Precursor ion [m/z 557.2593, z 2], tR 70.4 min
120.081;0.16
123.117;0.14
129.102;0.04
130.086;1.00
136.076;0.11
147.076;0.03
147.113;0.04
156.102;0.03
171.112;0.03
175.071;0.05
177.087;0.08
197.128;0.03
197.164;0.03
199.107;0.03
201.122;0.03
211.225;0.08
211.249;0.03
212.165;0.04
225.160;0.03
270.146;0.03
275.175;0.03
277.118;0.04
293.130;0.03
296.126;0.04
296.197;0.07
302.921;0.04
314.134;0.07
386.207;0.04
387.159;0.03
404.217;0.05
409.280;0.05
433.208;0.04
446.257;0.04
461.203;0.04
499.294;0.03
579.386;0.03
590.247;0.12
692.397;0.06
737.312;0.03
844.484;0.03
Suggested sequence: [+26.0157]-ESAFEFLSSA 0.90
Precursor mass error: +1.3 ppm; Bonds covered: 5 of 9; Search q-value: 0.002; From protein: Malate dehydrogenase, cytoplasmic (MDH1, P40925); Position in protein: 325-334; Organism: Homo sapiens; Measured neutral mass: 1112.504 Da; Order not shown by the fragments: E1-A3, L7-S8, S9-A10
Peak identities: 177.087 [y2]; 314.134 [b3]; 461.203 [b4]; 590.247 [b5]; 737.312 [b6]; 296.126 [b3-H2O]; 433.208 [a4]; 120.081 [immonium F]

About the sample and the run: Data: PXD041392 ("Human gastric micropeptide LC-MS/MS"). Sample origin: Homo sapiens. The sample: extract: 3-10 kDa ultrafiltration fraction. Peptides were generated by digestion with trypsin. Data were collected with HCD fragmentation on Orbitrap Fusion Lumos.